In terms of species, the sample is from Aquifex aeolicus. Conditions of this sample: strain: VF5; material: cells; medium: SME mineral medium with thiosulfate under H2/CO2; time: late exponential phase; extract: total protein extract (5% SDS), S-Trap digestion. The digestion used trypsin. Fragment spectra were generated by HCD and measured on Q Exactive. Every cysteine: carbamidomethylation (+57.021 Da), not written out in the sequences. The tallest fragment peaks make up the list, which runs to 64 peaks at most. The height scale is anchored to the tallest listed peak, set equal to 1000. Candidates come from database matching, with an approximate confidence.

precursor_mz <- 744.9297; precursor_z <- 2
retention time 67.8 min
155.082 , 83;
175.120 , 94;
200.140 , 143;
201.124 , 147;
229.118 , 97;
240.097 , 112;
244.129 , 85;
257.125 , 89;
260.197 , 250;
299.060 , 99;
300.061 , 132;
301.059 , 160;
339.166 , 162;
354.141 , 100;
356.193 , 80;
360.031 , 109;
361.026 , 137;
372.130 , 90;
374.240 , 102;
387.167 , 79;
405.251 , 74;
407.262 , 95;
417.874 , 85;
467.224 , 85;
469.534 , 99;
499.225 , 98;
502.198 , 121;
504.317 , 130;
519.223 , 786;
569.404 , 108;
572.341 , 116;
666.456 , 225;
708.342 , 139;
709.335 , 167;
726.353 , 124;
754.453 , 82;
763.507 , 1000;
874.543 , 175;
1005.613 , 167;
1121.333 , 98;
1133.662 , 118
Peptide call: QVQQNQPPPIVIK - 0.98
PTMs: none
Chemical formula: C67H113N19O19
Theoretical neutral mass: 1487.8460 Da
Error: -0.8 ppm
Cleavages seen: 6 of 12
Stretches of unproven order: Q1-Q3, N5-Q6, P9-V11, I12-K13
Fragment ions: [(200.14, "a2"), (257.13, "int. QQ"), (260.20, "y2"), (339.17, "b3-NH3"), (356.19, "b3"), (405.25, "int. PPPI"), (407.26, "int. PPIV"), (467.22, "b4-NH3"), (499.23, "int. QQNQ"), (504.32, "int. PPPIV"), (569.40, "y5"), (666.46, "y6"), (708.34, "b6-H2O"), (726.35, "b6"), (763.51, "y7"), (874.54, "y8-NH3"), (1005.61, "y9"), (1133.66, "y10")]